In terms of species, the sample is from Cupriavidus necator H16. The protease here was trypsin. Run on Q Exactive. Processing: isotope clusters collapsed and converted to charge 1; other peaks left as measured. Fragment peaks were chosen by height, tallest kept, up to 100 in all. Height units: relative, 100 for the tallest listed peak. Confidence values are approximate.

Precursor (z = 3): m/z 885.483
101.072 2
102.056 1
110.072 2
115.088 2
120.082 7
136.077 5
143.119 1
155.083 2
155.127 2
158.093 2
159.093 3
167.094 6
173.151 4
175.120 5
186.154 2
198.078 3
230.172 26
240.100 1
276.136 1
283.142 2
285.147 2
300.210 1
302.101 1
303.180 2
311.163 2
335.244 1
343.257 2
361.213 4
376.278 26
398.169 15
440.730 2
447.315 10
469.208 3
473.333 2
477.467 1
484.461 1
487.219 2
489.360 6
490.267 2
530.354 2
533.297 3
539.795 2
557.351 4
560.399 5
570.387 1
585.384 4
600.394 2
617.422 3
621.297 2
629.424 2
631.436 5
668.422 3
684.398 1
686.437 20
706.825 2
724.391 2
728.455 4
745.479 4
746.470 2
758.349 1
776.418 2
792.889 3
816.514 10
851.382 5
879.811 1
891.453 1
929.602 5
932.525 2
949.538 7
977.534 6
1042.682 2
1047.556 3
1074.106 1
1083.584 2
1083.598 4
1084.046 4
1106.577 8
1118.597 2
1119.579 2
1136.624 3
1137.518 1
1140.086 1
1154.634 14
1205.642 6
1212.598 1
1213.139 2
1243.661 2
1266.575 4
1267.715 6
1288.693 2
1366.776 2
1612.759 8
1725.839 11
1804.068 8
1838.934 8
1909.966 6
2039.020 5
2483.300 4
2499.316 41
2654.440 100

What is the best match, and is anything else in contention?
(+229.16)-MMETEFREESLLIAQQLK(+229.16), very strong

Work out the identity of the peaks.
101.072,immonium Q
102.056,immonium E
120.082,immonium F
230.172,whole tag
361.213,b1
376.278,y1
489.360,y2
600.394,y3-NH3
617.422,y3
621.297,b3
686.437,y10 2+
706.825,b9 2+
728.455,y4-NH3
745.479,y4
816.514,y5
851.382,b5
879.811,p-NH3 3+
929.602,y6
1042.682,y7
1137.518,b7-NH3
1140.086,b17 2+
1266.575,b8-NH3
1612.759,b11
1725.839,b12
1804.068,y13
1838.934,b13
1909.966,b14
2654.440,p

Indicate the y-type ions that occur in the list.
y1, y2, y3, y4, y5, y6, y7, y10 and y13.

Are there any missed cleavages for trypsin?
Missed sites: 1, after R7.

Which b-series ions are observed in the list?
b1, b3, b5, b9, b11, b12, b13, b14 and b17.